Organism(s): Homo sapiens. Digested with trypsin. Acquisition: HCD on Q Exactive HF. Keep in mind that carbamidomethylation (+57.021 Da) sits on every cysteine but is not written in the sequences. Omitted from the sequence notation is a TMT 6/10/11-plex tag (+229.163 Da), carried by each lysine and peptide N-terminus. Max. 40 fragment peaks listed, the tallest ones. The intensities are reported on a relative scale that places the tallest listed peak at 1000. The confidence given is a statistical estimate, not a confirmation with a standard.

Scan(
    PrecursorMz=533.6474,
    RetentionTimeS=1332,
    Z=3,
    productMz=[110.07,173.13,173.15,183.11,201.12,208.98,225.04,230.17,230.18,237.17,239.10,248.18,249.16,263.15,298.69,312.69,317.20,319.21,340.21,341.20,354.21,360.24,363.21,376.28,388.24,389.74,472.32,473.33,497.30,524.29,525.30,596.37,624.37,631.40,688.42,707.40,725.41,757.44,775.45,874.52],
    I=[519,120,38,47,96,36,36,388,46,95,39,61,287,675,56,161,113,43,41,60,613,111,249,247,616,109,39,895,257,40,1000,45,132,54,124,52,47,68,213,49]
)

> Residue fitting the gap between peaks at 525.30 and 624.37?
The difference is 99.07, which corresponds to valine (V), residue mass 99.07.

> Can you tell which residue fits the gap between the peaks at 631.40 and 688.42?
They sit 57.02 apart, and that matches glycine (G) (residue mass 57.02).

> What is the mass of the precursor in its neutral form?
Result 1597.920 Da; calc: (m/z − 1.00728) × 3.

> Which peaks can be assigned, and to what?
376.28: y1 +K, 473.33: y2 +P, 237.17: y2²⁺, 631.40: y4 +GT, 688.42: y5 +G, 775.45: y6 +S, 874.52: y7 +V, 317.20: b1 +S, 388.24: b2 +A, 525.30: b3 +H, 263.15: b3²⁺, 624.37: b4 +V, 312.69: b4²⁺, 725.41: b5 +T, 363.21: b5²⁺, 757.44: y6-H2O, 707.40: b5-H2O, 354.21: b5-H2O²⁺, 360.24: a2, 497.30: a3, 596.37: a4, 173.13: int(VT-CO), 183.11: int(VT-H2O), 201.12: int(VT), 110.07: imm. H, 230.17: whole tag

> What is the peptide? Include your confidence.
SAHVTVSGGTPK
Reliability: almost certain

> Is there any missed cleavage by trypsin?
No missed cleavages.

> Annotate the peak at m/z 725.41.
m/z 725.41 represents b5, namely the first 5 residues (SAHVT), charge 1+.